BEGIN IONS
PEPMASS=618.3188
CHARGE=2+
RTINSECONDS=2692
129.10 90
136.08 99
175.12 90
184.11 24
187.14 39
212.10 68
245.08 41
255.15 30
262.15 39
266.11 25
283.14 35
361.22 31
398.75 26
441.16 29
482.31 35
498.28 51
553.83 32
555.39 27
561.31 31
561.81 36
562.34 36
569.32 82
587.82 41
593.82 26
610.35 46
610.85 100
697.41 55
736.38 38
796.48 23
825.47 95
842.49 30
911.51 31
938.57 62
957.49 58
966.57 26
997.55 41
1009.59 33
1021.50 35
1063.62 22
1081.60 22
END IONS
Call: LTGEVM[Oxidation]DIVSR (0.99)
Elemental formula: C51H90N14O19S | Theoretical neutral mass: 1234.6227 Da | Share of listed intensity explained: 15% | Cleavages seen: 5 of 10
Fragment assignments: 175.12: y1; 262.15: y2; 361.22: y3; 736.38: y6; 1021.50: y9; 187.14: a2

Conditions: Protein cleavage by trypsin. Instrument = Q Exactive HF.